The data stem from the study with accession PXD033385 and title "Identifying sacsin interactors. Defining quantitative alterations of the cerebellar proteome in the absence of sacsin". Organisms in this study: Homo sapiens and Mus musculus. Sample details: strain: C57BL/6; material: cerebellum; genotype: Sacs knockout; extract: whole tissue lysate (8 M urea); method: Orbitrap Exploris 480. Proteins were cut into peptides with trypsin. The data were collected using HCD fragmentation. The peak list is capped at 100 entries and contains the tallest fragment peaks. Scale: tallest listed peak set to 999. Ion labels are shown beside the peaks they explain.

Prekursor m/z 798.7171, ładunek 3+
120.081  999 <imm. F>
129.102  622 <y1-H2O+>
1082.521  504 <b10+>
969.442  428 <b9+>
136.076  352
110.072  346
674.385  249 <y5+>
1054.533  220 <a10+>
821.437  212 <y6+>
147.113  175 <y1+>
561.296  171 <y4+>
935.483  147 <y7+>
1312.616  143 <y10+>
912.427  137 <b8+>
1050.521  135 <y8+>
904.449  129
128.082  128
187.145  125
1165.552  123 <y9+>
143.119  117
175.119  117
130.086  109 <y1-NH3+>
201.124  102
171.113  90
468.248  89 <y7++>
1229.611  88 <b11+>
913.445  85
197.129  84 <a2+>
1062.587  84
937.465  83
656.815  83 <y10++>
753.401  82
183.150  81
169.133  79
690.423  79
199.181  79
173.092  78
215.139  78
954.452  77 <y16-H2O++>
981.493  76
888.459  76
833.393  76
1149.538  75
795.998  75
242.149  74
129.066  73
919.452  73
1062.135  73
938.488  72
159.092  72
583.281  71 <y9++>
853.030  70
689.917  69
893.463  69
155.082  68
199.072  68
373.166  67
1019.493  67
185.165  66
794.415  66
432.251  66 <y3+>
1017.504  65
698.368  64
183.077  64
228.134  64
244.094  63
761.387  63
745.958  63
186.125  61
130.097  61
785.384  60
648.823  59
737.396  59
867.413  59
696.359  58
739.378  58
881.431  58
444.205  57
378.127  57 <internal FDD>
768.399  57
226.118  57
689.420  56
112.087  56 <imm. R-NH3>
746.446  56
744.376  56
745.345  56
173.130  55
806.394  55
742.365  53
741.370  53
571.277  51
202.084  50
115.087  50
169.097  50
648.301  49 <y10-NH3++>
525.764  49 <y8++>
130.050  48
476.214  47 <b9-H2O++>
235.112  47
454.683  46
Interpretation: [-17.0265]-QLPFRGDDGIFDDNFIEERK - 0.99
Mods: cyclisation to pyroglutamate on the N-terminus; Molecular formula: C107H156N28O35; Matched intensity: 48%; Cleavages seen: 11 of 19; Protein: Sorting nexin-3 (SNX3, O60493); Residues: 100-119; Taxon: Homo sapiens; Neutral mass: 2393.129 Da